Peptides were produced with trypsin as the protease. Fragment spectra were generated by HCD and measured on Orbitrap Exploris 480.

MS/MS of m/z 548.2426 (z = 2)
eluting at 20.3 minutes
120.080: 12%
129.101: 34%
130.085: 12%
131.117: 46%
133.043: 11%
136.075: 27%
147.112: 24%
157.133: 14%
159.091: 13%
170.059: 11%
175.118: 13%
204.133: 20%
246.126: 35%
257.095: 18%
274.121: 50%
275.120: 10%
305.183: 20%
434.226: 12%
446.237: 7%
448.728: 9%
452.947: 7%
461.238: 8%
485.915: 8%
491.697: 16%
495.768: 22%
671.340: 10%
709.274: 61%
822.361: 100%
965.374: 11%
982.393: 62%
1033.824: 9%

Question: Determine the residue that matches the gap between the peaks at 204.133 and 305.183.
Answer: The distance between the peaks is 101.050, which fits the residue mass of threonine (T), 101.048.

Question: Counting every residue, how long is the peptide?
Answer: 9 residues long.

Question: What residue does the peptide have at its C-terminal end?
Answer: Residue: lysine (K).

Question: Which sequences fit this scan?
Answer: IC[Carbamidomethyl]LC[Carbamidomethyl]DETGK
Confidence: 0.99
Close rivals: none

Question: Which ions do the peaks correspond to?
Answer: 822.361 y7, 982.393 y8, 709.274 y6, 274.121 b2, 246.126 a2, 129.101 y1-H2O, 147.112 y1, 204.133 y2, 305.183 y3, 491.697 y8++, 130.085 y1-NH3, 434.226 y4, 133.043 immonium C(cam), 965.374 y8-NH3

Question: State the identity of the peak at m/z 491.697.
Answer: The signal at m/z 491.697 is annotated y8++: the last 8 residues (CLCDETGK), charge 2+.

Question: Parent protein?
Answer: EGF-like domain-containing protein (C09F9.2, O62055), residues 930 to 938.

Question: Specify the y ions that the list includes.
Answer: y1, y2, y3, y4, y6, y7 and y8.